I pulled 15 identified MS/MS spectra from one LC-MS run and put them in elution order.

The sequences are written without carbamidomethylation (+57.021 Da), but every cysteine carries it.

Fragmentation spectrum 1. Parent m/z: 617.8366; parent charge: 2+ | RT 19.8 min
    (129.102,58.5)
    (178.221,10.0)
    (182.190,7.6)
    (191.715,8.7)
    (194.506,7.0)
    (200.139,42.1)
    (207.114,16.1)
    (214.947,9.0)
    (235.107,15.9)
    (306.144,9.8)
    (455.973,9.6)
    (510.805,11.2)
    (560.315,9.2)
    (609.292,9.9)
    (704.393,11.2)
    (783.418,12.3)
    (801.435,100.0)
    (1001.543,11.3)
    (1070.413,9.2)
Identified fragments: 129.10 y1-H2O, 200.14 int. AK, 207.11 a2, 235.11 b2, 306.14 b3, 704.39 y6, 783.42 y7-H2O, 801.44 y7
Ranked matches:
1. AYAKPPSHHVK [probable]
Organism: Homo sapiens

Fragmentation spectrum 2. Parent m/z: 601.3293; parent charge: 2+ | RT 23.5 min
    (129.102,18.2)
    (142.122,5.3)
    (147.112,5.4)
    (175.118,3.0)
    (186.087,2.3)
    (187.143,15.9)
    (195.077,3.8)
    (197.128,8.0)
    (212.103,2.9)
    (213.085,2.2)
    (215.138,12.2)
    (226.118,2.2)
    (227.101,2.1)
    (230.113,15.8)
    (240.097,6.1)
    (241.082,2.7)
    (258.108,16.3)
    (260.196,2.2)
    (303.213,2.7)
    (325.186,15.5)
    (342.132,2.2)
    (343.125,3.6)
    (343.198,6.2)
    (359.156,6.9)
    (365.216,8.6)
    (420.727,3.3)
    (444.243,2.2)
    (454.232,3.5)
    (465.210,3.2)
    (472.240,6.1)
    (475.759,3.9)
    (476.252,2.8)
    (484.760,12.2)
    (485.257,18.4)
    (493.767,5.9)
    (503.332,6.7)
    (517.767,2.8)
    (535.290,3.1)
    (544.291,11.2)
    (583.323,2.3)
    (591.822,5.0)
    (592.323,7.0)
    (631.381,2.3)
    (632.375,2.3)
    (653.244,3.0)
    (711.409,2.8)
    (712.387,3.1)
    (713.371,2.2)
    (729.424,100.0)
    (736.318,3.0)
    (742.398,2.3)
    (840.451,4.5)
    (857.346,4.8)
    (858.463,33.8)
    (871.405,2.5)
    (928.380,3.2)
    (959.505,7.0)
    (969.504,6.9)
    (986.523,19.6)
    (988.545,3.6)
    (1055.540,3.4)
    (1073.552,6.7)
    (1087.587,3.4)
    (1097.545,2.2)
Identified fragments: 129.10 y1-H2O, 147.11 y1, 226.12 b2-NH3, 260.20 y2, 592.32 precursor-H2O++, 631.38 y6, 713.37 b7, 742.40 y7-NH3, 959.51 y9, 1055.54 b10, 1073.55 y10
Ranked matches:
1. KNAEQAATQLK [probable]
Organism: Homo sapiens
Probably mixed in: LTQEPESIRK [z=2] - 215.14 b2, 303.21 y2, 343.20 b3, 472.24 b4, 729.42 y6, 858.46 y7, 986.52 y8

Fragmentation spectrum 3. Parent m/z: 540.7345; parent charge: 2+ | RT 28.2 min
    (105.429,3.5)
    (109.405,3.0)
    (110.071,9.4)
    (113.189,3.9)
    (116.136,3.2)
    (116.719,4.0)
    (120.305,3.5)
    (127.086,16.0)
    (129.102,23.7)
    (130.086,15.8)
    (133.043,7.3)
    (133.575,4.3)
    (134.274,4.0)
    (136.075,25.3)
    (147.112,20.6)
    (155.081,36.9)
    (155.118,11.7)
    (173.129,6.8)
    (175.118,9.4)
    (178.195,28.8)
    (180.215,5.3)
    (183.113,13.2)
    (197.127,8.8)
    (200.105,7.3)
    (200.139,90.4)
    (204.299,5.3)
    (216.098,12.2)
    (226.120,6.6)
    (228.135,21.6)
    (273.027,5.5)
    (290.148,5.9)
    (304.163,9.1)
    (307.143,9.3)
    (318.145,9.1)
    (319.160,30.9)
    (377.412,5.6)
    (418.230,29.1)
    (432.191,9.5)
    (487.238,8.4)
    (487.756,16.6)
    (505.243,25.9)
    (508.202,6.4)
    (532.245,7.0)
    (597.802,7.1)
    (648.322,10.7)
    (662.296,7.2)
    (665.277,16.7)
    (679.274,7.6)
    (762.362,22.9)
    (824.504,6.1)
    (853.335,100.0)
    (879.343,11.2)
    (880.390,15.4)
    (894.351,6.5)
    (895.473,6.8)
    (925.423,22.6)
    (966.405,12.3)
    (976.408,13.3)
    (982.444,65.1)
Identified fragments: 129.10 y1-H2O, 130.09 y1-NH3, 133.04 imm C(cam), 147.11 y1, 200.14 a2, 228.14 b2, 307.14 y2, 505.24 y4, 665.28 y5, 853.34 y7
Ranked matches:
1. NIGMCPTCK [secure]
Organism: Homo sapiens

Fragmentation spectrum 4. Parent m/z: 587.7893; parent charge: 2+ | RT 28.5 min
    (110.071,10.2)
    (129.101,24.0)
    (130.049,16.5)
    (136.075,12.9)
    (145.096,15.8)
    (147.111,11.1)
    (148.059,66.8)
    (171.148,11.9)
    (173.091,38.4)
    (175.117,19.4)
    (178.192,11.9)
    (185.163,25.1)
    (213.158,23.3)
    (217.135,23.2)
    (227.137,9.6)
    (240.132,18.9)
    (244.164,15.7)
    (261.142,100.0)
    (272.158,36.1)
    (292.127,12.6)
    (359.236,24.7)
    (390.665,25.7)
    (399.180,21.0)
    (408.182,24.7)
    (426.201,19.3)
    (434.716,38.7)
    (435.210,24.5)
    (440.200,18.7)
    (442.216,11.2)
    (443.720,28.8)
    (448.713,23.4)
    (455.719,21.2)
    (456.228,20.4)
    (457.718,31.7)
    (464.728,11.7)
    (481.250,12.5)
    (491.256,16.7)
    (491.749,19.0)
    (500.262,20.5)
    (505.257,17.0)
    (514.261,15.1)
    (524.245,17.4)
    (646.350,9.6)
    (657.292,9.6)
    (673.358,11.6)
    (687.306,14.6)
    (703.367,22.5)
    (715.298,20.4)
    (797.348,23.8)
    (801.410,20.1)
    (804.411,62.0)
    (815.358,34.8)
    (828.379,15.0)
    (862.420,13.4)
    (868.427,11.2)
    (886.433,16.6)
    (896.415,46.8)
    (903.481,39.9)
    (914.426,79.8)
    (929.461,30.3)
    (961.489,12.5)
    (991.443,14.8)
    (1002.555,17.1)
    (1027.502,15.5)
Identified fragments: 110.07 imm H, 130.05 y1-H2O, 136.08 imm Y, 148.06 y1, 240.13 b2-H2O, 261.14 y2, 399.18 b6-H2O++, 408.18 b6++, 448.71 b7-H2O++, 457.72 b7++, 505.26 b8-H2O++, 514.26 b8++, 524.25 b4, 687.31 b5, 797.35 b6-H2O, 815.36 b6, 886.43 a7, 896.42 b7-H2O, 914.43 b7, 1027.50 b8
Ranked matches:
1. EKEHYQVLE [secure]
Organism: Homo sapiens

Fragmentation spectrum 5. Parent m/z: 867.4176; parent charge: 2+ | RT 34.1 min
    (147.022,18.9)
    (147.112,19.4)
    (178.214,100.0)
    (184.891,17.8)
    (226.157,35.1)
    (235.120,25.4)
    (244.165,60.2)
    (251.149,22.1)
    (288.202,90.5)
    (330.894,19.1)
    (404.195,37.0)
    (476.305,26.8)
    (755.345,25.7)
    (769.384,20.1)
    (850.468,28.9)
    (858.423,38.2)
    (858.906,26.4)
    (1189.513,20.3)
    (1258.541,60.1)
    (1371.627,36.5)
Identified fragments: 147.11 y1, 226.16 b2, 235.12 int. PH, 244.17 y2, 251.15 int. HL, 404.20 y3, 476.31 b4, 858.42 precursor-H2O++, 858.91 precursor-NH3++, 1258.54 y10, 1371.63 y11
Ranked matches:
1. KPHLYEGDNLYCPK [probable]
Organism: Homo sapiens

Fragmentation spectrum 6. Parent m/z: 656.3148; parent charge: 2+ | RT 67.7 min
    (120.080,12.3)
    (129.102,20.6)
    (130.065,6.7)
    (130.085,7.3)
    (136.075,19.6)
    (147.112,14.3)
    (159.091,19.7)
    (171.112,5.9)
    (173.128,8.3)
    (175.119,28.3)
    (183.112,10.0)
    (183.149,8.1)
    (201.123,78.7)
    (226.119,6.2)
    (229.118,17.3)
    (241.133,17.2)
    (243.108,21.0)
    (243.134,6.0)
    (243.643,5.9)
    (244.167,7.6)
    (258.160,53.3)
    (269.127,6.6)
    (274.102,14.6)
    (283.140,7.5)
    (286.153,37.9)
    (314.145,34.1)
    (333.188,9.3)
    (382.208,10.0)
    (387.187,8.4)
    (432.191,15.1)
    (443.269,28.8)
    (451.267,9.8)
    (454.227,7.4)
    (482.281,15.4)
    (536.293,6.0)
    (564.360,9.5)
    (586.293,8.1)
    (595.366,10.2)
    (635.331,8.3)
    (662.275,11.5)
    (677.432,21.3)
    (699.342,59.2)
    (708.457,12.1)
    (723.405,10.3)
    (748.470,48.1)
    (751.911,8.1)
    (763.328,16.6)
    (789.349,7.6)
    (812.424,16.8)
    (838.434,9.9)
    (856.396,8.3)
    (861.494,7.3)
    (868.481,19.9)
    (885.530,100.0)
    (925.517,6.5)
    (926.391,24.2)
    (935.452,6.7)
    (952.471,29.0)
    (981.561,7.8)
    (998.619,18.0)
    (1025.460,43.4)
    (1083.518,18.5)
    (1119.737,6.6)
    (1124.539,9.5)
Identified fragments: 129.10 y1-H2O, 130.09 y1-NH3, 136.08 imm Y, 147.11 y1, 201.12 a2, 229.12 b2, 723.41 y6, 838.43 y7, 935.45 y8-NH3, 952.47 y8, 1083.52 y9
Ranked matches:
1. DIMNDSNYIVK [secure]
Organism: Homo sapiens

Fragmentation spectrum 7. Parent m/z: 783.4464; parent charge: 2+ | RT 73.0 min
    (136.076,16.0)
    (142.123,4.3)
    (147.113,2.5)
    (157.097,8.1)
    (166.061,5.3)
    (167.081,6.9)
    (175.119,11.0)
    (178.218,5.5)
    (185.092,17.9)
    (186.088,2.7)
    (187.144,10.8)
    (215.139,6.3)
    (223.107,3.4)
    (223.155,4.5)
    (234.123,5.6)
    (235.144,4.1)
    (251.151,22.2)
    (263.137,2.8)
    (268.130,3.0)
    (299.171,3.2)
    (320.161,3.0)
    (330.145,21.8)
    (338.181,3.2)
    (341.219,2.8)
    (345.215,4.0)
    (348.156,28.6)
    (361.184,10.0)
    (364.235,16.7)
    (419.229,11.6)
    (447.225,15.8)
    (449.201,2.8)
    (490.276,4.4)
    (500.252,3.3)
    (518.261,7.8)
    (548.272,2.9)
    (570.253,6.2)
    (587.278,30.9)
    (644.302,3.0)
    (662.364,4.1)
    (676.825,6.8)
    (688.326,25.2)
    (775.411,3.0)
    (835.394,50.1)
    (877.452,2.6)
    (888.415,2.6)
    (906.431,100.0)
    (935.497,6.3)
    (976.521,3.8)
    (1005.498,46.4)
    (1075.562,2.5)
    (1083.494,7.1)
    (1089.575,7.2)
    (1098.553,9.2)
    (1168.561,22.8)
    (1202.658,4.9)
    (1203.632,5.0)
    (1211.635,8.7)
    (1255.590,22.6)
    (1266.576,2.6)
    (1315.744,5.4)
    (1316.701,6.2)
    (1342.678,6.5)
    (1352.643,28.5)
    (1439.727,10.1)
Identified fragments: 147.11 y1, 223.16 a2, 251.15 b2, 364.24 b3, 1089.58 y10, 1202.66 y11, 1315.74 y12
Ranked matches:
1. LHLLSVEGQVIETK [probable]
Organism: Homo sapiens
Probably mixed in: ITPSYVAFTPEGER [z=2] - 175.12 y1, 215.14 b2, 361.18 y3, 587.28 y5, 688.33 y6, 835.39 y7, 906.43 y8, 1005.50 y9, 1168.56 y10, 1255.59 y11, 1352.64 y12

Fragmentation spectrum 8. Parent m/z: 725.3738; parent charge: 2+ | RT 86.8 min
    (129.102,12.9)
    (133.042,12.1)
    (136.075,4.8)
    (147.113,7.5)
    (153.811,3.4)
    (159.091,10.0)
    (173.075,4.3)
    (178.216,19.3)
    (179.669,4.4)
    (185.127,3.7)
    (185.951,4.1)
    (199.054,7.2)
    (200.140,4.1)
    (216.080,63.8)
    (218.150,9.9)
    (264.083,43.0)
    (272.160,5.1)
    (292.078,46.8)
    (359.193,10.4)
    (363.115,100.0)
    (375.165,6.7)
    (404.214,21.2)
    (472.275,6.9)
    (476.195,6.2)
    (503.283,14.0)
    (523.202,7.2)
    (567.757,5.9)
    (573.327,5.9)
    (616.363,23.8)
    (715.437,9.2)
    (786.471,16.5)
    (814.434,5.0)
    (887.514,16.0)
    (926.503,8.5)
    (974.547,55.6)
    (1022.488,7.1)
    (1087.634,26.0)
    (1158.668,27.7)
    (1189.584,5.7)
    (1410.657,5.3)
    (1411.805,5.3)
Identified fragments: 129.10 y1-H2O, 133.04 a1, 147.11 y1, 185.13 int. AL, 200.14 y2-H2O, 218.15 y2, 264.08 a2, 272.16 int. ALS, 292.08 b2, 359.19 int. STAV, 363.12 b3, 404.21 y4, 476.20 b4, 503.28 y5, 616.36 y6, 715.44 y7, 786.47 y8, 887.51 y9, 974.55 y10, 1087.63 y11, 1158.67 y12
Ranked matches:
1. CMALSTAVLVGEAK [secure]
Organism: Homo sapiens

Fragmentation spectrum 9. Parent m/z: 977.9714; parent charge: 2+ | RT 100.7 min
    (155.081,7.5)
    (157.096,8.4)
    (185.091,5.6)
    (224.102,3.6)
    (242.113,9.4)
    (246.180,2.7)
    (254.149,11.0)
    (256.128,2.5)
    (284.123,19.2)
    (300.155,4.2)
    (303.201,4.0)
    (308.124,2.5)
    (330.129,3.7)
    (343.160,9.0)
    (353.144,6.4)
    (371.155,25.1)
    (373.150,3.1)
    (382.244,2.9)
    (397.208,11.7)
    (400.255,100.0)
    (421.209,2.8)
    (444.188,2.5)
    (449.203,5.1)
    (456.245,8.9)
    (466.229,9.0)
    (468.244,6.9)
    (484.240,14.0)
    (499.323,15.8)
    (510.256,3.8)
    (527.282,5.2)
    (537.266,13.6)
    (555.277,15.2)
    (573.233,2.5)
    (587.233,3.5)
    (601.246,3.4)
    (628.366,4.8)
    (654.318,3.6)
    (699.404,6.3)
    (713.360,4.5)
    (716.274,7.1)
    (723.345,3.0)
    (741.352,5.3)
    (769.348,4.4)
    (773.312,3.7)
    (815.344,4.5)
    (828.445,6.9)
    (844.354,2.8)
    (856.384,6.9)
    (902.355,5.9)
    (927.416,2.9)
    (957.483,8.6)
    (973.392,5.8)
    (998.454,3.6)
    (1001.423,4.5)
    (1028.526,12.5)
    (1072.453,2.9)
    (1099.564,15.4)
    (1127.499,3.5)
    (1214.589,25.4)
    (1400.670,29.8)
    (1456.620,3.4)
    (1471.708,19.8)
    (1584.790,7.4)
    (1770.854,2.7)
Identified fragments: 155.08 int. PG, 157.10 a2, 185.09 b2, 224.10 b3-H2O, 242.11 b3, 246.18 y2, 254.15 int. VPG, 284.12 int. PGE, 300.16 int. GEL, 303.20 y3, 330.13 int. AEE, 343.16 a4, 353.14 b4-H2O, 371.16 b4, 373.15 int. AWD, 382.24 y4-H2O, 397.21 int. PGEL, 400.26 y4, 444.19 int. AWDA, 456.25 a5, 466.23 b5-H2O, 468.24 int. PGELA, 484.24 b5, 499.32 y5, 527.28 a6, 537.27 b6-H2O, 555.28 b6, 628.37 y6, 699.40 y7, 713.36 a7, 723.35 b7-H2O, 741.35 b7, 828.45 y8, 856.38 b8, 927.42 b9, 957.48 y9, 998.45 b10, 1028.53 y10, 1099.56 y11, 1127.50 b11, 1214.59 y12, 1400.67 y13, 1456.62 b14, 1471.71 y14, 1584.79 y15, 1770.85 y17
Ranked matches:
1. SPGELAWDAAEEAEVPGVK [secure]
Organism: Homo sapiens

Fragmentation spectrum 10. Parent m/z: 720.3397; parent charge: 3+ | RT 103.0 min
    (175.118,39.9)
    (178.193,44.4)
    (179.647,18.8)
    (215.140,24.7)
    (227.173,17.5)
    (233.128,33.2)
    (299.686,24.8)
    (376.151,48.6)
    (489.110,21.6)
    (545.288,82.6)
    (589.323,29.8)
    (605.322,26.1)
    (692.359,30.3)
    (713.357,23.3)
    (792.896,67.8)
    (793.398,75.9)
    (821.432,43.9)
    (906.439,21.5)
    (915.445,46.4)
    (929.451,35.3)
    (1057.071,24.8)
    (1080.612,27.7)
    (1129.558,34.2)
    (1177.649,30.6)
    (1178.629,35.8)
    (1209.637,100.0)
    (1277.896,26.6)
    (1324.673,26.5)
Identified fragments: 175.12 y1, 376.15 int. PYD, 605.32 y9++, 792.90 y12++, 793.40 y12++ isotope, 821.43 y6, 929.45 y15++, 1209.64 y9, 1324.67 y10
Ranked matches:
1. ATEDGTPYDPYKALWFER [probable]
Organism: Homo sapiens

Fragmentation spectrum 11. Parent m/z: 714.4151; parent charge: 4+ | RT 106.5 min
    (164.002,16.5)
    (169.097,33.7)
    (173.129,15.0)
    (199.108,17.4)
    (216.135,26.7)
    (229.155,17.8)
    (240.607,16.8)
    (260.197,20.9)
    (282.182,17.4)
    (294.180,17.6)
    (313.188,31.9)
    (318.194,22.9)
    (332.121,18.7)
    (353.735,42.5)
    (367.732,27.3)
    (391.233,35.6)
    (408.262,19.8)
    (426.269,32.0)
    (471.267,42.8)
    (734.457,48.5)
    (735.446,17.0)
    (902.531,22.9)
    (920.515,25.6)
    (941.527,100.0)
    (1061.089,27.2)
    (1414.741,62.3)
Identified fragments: 169.10 int. PA, 199.11 b2-NH3, 216.14 b2, 260.20 y2, 282.18 int. PAL, 294.18 int. PPV, 313.19 int. PSK, 318.19 b6++, 367.73 b7++, 391.23 int. PPPV, 426.27 int. LPSK, 471.27 y8++, 734.46 b7, 902.53 b9, 920.52 y17++, 941.53 y8, 1061.09 y20++, 1414.74 y13
Ranked matches:
1. SKKPPPVPALPSKLPTFGAPEQLVDLK [probable]
Organism: Homo sapiens

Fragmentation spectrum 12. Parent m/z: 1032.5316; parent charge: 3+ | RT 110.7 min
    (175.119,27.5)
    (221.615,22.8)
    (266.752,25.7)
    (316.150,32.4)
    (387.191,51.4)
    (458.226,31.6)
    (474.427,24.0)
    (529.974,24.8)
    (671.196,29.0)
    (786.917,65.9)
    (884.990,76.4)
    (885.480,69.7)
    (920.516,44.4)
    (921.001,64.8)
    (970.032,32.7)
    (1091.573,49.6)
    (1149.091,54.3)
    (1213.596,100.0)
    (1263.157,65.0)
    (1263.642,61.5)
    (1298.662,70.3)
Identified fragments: 175.12 y1, 316.15 b3, 387.19 b4, 786.92 y14++, 884.99 y16++, 920.52 y17++, 970.03 y18++, 1091.57 y20++, 1149.09 y21++, 1213.60 y22++, 1263.16 y23++, 1298.66 y24++
Ranked matches:
1. LSDALAVEDDQVAPVPLNVVETSSSVRER [probable]
Organism: Homo sapiens

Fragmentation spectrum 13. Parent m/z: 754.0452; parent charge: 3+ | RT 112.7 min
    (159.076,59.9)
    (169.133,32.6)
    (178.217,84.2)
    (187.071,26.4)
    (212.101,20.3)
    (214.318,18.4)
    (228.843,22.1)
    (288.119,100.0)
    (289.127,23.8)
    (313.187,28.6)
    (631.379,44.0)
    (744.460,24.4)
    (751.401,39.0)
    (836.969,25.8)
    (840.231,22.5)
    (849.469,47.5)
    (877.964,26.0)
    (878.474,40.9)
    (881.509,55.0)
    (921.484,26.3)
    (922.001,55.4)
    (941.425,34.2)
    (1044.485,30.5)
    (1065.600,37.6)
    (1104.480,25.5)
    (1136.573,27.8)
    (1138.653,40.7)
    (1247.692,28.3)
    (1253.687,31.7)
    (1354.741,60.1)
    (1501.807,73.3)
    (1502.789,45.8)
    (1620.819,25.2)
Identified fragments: 159.08 b2, 187.07 int. GE, 288.12 b3, 631.38 y5, 744.46 y6, 751.40 y13++, 849.47 y15++, 877.96 y16++, 881.51 y7, 921.48 y17++, 1104.48 b11-H2O, 1138.65 y10, 1253.69 y11, 1354.74 y12, 1501.81 y13
Ranked matches:
1. TGEMSGPVFTDSGIHIILRTE [secure]
Organism: Homo sapiens

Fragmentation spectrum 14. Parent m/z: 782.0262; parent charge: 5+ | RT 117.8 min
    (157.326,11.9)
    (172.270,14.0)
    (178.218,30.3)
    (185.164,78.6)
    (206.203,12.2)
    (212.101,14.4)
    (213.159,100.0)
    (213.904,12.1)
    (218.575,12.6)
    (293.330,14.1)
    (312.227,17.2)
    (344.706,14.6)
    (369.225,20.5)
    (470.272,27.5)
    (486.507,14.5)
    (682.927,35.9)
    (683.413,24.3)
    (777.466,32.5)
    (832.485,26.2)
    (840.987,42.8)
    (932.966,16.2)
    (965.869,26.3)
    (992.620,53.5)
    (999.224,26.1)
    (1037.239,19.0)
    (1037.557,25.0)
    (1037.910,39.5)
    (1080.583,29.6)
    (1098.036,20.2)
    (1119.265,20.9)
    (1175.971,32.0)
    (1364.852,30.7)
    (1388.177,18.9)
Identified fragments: 185.16 a2, 213.16 b2, 312.23 b3, 369.23 y3, 470.27 y4, 682.93 y12++, 832.49 y15-NH3++, 840.99 y15++, 965.87 y26+++, 992.62 y9, 1037.24 y28+++, 1364.85 y12
Ranked matches:
1. IVVAGNNEDVSFSRPADLDLIQSTPFKPLALKTPPR [probable]
Organism: Homo sapiens

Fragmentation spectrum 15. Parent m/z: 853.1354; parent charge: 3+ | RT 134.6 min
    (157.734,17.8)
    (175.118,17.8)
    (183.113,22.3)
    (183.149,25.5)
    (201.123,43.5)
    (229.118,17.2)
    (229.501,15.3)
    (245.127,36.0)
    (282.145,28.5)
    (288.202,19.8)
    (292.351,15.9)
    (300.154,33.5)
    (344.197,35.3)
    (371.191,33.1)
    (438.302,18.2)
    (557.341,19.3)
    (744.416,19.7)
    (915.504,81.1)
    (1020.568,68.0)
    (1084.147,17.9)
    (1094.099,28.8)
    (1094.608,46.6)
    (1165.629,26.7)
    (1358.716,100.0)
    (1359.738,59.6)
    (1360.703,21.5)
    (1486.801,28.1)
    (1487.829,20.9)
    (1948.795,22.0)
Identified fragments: 175.12 y1, 201.12 a2, 229.12 b2, 245.13 int. FP, 282.15 b3-H2O, 300.15 b3, 344.20 int. PFV, 371.19 b4, 557.34 y5, 915.50 y15++, 1020.57 y17++, 1094.10 y18++, 1094.61 y18++ isotope, 1358.72 y11, 1486.80 y12
Ranked matches:
1. EVAAFPLPFVKPENKFWPTIAR [probable]
Organism: Homo sapiens

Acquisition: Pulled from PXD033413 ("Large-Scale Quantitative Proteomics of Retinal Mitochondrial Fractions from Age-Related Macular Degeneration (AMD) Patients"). In terms of species, the sample is from Homo sapiens. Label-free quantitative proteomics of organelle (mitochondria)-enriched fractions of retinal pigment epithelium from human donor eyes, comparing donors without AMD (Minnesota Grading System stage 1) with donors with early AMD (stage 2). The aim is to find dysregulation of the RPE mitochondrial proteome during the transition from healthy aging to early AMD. RPE pellets freeze/thawed, differential centrifugation to organelle-enriched fraction; surfactant cocktail extraction, precipitation, on-pellet tryptic digestion; nano-LC (65 cm C18, 180 min) Orbitrap Fusion Lumos DDA, HCD, 240k MS1 (IonStar label-free). Sample details: material: retinal pigment epithelium, organelle-enriched fraction; clinical group: no AMD (Minnesota Grading System stage 1). enzyme=trypsin. Instrument = Orbitrap Fusion Lumos.